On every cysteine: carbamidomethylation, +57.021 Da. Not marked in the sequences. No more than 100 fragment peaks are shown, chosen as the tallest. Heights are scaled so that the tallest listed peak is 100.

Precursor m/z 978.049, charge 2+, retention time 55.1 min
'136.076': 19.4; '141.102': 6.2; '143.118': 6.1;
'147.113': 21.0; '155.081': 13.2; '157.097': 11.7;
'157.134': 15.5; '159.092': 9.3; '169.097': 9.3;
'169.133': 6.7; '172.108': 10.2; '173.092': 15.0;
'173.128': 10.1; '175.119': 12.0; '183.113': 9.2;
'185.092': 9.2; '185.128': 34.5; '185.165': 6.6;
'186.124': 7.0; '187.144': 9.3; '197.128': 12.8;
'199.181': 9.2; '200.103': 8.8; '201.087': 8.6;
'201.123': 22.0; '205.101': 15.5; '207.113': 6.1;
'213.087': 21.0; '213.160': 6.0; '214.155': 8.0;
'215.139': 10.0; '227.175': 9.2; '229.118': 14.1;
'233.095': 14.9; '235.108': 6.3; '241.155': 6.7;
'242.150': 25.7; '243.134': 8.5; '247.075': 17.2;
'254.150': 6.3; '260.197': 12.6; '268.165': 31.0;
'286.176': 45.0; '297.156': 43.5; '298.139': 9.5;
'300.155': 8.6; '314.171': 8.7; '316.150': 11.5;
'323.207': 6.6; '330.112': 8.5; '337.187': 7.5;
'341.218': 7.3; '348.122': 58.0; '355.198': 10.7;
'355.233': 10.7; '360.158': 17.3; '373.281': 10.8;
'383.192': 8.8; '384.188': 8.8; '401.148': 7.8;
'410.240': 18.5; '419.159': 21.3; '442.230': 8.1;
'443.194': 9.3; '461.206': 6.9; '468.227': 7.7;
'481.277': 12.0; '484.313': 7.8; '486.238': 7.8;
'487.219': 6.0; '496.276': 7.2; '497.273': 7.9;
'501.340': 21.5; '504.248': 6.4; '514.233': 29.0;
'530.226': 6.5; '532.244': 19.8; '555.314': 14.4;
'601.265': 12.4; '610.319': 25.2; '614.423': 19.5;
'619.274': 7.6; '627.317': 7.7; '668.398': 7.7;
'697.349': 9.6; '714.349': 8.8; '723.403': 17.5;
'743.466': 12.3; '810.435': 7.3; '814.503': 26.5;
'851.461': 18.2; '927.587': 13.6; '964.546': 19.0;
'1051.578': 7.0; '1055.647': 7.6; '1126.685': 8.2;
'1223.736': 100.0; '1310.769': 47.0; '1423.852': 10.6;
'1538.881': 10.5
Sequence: LATMDLSPAQIAEIQLIK (prob. 99%)
Calculated monoisotopic mass: 1954.0809 Da; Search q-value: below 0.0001; From protein: Penicillin-binding protein activator LpoA (lpoA, B6ELI5); Stretches of unproven order: L1-A2
Peak assignments:
mz,ion
147.11,y1
157.13,a2
185.13,b2
260.20,y2
268.17,b3-H2O
286.18,b3
297.16,internal PAQ
298.14,internal DLS-H2O
314.17,internal IAE
316.15,internal DLS
330.11,internal TMD-H2O
348.12,internal TMD
355.23,internal IQL
360.16,internal MDL
373.28,y3
384.19,internal SPAQ
410.24,internal PAQI
419.16,internal ATMD
442.23,internal QIAE
461.21,internal TMDL
481.28,internal PAQIA
484.31,y4-NH3
501.34,y4
504.25,a5
514.23,b5-H2O
532.24,b5
610.32,internal PAQIAE
614.42,y5
627.32,b6-H2O
714.35,b7-H2O
743.47,y6
814.50,y7
927.59,y8
1055.65,y9
1126.69,y10
1223.74,y11
1310.77,y12
1423.85,y13
1538.88,y14

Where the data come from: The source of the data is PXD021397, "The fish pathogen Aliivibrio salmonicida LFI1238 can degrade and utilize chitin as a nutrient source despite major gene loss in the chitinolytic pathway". Material from Aliivibrio salmonicida LFI1238 was analysed. The sample: strain: LFI1238; medium: minimal medium with 1% beta-chitin as sole carbon source; time: mid-exponential phase. Proteins were digested with trypsin. Instrument: Q Exactive (fragmentation by HCD).